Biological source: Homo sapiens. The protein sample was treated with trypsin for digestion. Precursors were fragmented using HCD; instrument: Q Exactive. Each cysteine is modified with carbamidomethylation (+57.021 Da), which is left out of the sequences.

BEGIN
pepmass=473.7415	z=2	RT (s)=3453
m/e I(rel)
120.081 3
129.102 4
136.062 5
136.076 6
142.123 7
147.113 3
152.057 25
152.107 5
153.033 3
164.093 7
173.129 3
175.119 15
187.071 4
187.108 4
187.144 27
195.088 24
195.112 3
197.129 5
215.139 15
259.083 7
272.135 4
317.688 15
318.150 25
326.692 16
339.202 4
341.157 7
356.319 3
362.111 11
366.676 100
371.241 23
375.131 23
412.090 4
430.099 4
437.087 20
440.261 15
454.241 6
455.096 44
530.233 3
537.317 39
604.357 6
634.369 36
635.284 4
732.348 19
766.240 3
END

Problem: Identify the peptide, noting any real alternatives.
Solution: LTPPS[Phospho]PVR (almost certain)

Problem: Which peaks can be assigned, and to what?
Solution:
175.119,y1+
187.144,a2+
195.112,internal PP
197.129,b2-H2O+
215.139,b2+
317.688,y6-H3PO4++
318.150,y5++
362.111,internal PPS[Phospho]
366.676,y6++
371.241,y3+
440.261,y4-H3PO4+
537.317,y5-H3PO4+
634.369,y6-H3PO4+
732.348,y6+

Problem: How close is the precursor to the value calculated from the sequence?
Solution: The mass error is 0.0 ppm, as the calculated m/z is 473.7415.